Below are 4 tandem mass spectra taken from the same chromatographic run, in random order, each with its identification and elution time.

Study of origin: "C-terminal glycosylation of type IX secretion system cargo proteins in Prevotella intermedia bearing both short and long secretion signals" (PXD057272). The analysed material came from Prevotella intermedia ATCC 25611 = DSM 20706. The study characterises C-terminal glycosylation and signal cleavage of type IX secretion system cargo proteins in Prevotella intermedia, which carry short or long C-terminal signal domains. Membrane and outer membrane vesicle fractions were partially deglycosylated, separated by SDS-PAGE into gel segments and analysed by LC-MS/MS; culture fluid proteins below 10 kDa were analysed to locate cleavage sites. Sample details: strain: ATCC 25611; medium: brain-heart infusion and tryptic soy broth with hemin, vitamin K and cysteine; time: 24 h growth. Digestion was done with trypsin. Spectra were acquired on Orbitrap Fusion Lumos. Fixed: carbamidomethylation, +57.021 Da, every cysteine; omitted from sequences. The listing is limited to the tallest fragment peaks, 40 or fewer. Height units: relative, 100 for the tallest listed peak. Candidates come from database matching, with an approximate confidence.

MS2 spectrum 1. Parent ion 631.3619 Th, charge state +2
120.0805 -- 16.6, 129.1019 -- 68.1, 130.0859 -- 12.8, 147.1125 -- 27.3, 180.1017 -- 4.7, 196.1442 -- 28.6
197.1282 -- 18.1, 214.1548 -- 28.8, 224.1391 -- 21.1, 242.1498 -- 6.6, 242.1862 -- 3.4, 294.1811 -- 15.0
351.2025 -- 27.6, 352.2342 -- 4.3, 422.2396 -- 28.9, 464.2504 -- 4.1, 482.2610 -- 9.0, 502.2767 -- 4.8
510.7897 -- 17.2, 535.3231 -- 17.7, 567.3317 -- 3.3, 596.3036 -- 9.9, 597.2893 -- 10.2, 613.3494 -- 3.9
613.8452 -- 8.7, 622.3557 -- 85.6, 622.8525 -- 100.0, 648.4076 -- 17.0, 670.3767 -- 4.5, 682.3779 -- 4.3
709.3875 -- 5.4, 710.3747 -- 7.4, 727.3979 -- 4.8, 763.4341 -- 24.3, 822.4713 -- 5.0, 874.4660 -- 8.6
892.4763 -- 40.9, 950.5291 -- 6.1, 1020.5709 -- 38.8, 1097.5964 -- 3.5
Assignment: QLKEDILAGFK
Confidence in the match: 0.99
Fragment annotation:
120.0805 -- 16.6 F immonium, 129.1019 -- 68.1 y1-H2O, 130.0859 -- 12.8 y1-NH3, 147.1125 -- 27.3 y1, 180.1017 -- 4.7 ?, 196.1442 -- 28.6 ?
197.1282 -- 18.1 ?, 214.1548 -- 28.8 a2, 224.1391 -- 21.1 b2-H2O, 242.1498 -- 6.6 b2, 242.1862 -- 3.4 int(LK), 294.1811 -- 15.0 y2
351.2025 -- 27.6 y3, 352.2342 -- 4.3 b3-H2O, 422.2396 -- 28.9 y4, 464.2504 -- 4.1 ?, 482.2610 -- 9.0 b4-NH3, 502.2767 -- 4.8 y9-NH3 2+
510.7897 -- 17.2 y9 2+, 535.3231 -- 17.7 y5, 567.3317 -- 3.3 y10 2+, 596.3036 -- 9.9 b5-H2O, 597.2893 -- 10.2 b5-NH3, 613.3494 -- 3.9 ?
613.8452 -- 8.7 ?, 622.3557 -- 85.6 parent-H2O 2+, 622.8525 -- 100.0 parent-NH3 2+, 648.4076 -- 17.0 y6, 670.3767 -- 4.5 ?, 682.3779 -- 4.3 ?
709.3875 -- 5.4 b6-H2O, 710.3747 -- 7.4 b6-NH3, 727.3979 -- 4.8 b6, 763.4341 -- 24.3 y7, 822.4713 -- 5.0 b7-H2O, 874.4660 -- 8.6 y8-H2O
892.4763 -- 40.9 y8, 950.5291 -- 6.1 b9-H2O, 1020.5709 -- 38.8 y9, 1097.5964 -- 3.5 b10-H2O
Recorded at 36.0 min

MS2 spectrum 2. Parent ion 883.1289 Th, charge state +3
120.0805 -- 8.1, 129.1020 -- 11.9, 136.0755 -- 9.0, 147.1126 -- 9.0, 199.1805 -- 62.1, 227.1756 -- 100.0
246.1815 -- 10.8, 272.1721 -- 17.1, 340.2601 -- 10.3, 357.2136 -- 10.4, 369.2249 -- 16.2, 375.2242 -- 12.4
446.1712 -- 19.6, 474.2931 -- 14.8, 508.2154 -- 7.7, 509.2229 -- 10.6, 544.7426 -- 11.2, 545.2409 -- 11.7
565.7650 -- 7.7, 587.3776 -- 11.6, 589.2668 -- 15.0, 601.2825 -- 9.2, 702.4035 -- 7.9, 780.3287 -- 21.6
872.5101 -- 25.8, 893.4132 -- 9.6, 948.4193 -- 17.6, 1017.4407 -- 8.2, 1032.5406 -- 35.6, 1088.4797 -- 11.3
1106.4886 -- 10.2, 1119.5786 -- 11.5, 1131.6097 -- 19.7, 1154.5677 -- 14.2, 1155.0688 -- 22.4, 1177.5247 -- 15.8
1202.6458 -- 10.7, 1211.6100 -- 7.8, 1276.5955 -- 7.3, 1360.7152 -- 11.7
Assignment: IIIPDSAHGTNPASAAVCGLDIVEVK
Confidence in the match: 0.99
Fragment annotation:
120.0805 -- 8.1 ?, 129.1020 -- 11.9 y1-H2O, 136.0755 -- 9.0 ?, 147.1126 -- 9.0 y1, 199.1805 -- 62.1 a2, 227.1756 -- 100.0 b2
246.1815 -- 10.8 y2, 272.1721 -- 17.1 ?, 340.2601 -- 10.3 b3, 357.2136 -- 10.4 y3-H2O, 369.2249 -- 16.2 ?, 375.2242 -- 12.4 y3
446.1712 -- 19.6 int(CGLD), 474.2931 -- 14.8 y4, 508.2154 -- 7.7 int(PDSAH), 509.2229 -- 10.6 ?, 544.7426 -- 11.2 ?, 545.2409 -- 11.7 ?
565.7650 -- 7.7 ?, 587.3776 -- 11.6 y5, 589.2668 -- 15.0 ?, 601.2825 -- 9.2 ?, 702.4035 -- 7.9 y6, 780.3287 -- 21.6 ?
872.5101 -- 25.8 y8, 893.4132 -- 9.6 ?, 948.4193 -- 17.6 ?, 1017.4407 -- 8.2 ?, 1032.5406 -- 35.6 y9, 1088.4797 -- 11.3 ?
1106.4886 -- 10.2 ?, 1119.5786 -- 11.5 b11, 1131.6097 -- 19.7 y10, 1154.5677 -- 14.2 y23 2+, 1155.0688 -- 22.4 y23 2+ 13C, 1177.5247 -- 15.8 ?
1202.6458 -- 10.7 y11, 1211.6100 -- 7.8 ?, 1276.5955 -- 7.3 ?, 1360.7152 -- 11.7 y13
Recorded at 46.8 min

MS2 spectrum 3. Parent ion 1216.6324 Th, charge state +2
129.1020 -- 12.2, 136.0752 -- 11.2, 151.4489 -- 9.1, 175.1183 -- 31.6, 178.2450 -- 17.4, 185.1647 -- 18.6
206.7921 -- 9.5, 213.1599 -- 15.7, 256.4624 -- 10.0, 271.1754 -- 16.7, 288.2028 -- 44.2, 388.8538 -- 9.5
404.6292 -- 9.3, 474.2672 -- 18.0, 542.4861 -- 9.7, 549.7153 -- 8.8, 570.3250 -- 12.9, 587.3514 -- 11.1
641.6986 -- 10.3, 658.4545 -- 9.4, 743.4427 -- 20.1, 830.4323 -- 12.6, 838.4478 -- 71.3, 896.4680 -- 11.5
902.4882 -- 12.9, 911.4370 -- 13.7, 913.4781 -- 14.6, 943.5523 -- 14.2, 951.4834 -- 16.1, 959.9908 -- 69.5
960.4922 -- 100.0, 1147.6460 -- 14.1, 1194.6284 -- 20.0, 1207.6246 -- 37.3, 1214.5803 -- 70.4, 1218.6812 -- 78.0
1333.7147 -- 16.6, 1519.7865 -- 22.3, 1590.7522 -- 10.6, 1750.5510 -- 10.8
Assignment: VISVDQDRWDAGFTVGVLGELR
Confidence in the match: 0.99
Fragment annotation:
129.1020 -- 12.2 ?, 136.0752 -- 11.2 ?, 151.4489 -- 9.1 ?, 175.1183 -- 31.6 y1, 178.2450 -- 17.4 ?, 185.1647 -- 18.6 a2
206.7921 -- 9.5 ?, 213.1599 -- 15.7 b2, 256.4624 -- 10.0 ?, 271.1754 -- 16.7 y2-NH3, 288.2028 -- 44.2 y2, 388.8538 -- 9.5 ?
404.6292 -- 9.3 ?, 474.2672 -- 18.0 y4, 542.4861 -- 9.7 ?, 549.7153 -- 8.8 ?, 570.3250 -- 12.9 y5-NH3, 587.3514 -- 11.1 y5
641.6986 -- 10.3 ?, 658.4545 -- 9.4 ?, 743.4427 -- 20.1 y7, 830.4323 -- 12.6 ?, 838.4478 -- 71.3 y15 2+, 896.4680 -- 11.5 ?
902.4882 -- 12.9 ?, 911.4370 -- 13.7 ?, 913.4781 -- 14.6 b8, 943.5523 -- 14.2 y9, 951.4834 -- 16.1 y17-NH3 2+, 959.9908 -- 69.5 y17 2+
960.4922 -- 100.0 y17 2+ 13C, 1147.6460 -- 14.1 y11, 1194.6284 -- 20.0 ?, 1207.6246 -- 37.3 parent-H2O 2+, 1214.5803 -- 70.4 b10, 1218.6812 -- 78.0 y12
1333.7147 -- 16.6 y13, 1519.7865 -- 22.3 y14, 1590.7522 -- 10.6 b14, 1750.5510 -- 10.8 ?
Recorded at 51.8 min

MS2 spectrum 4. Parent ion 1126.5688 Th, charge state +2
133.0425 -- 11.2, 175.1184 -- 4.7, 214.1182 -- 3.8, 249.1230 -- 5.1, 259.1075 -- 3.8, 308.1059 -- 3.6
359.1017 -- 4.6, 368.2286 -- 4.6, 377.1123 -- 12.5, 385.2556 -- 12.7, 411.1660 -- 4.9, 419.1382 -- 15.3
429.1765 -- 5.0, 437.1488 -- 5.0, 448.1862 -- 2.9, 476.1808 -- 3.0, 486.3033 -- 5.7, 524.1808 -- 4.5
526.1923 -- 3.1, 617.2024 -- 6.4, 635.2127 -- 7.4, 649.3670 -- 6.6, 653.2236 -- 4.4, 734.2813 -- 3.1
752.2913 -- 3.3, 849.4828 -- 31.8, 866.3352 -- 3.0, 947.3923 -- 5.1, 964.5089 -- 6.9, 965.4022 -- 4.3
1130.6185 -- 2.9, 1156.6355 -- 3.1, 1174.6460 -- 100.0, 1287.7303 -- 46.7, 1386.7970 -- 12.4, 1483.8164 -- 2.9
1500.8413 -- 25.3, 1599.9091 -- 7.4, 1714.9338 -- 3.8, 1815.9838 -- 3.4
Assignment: EFCTDVNVLPIDSIYTPIR
Confidence in the match: 0.99
Fragment annotation:
133.0425 -- 11.2 C(cam) immonium, 175.1184 -- 4.7 y1, 214.1182 -- 3.8 int(VN), 249.1230 -- 5.1 a2, 259.1075 -- 3.8 b2-H2O, 308.1059 -- 3.6 int(FC)
359.1017 -- 4.6 int(CTD-H2O), 368.2286 -- 4.6 y3-NH3, 377.1123 -- 12.5 int(CTD), 385.2556 -- 12.7 y3, 411.1660 -- 4.9 ?, 419.1382 -- 15.3 b3-H2O
429.1765 -- 5.0 ?, 437.1488 -- 5.0 b3, 448.1862 -- 2.9 ?, 476.1808 -- 3.0 int(CTDV), 486.3033 -- 5.7 y4, 524.1808 -- 4.5 int(FCTD)
526.1923 -- 3.1 ?, 617.2024 -- 6.4 ?, 635.2127 -- 7.4 b5-H2O, 649.3670 -- 6.6 y5, 653.2236 -- 4.4 b5, 734.2813 -- 3.1 b6-H2O
752.2913 -- 3.3 b6, 849.4828 -- 31.8 y7, 866.3352 -- 3.0 b7, 947.3923 -- 5.1 b8-H2O, 964.5089 -- 6.9 y8, 965.4022 -- 4.3 b8
1130.6185 -- 2.9 ?, 1156.6355 -- 3.1 y10-H2O, 1174.6460 -- 100.0 y10, 1287.7303 -- 46.7 y11, 1386.7970 -- 12.4 y12, 1483.8164 -- 2.9 y13-NH3
1500.8413 -- 25.3 y13, 1599.9091 -- 7.4 y14, 1714.9338 -- 3.8 y15, 1815.9838 -- 3.4 y16
Recorded at 54.9 min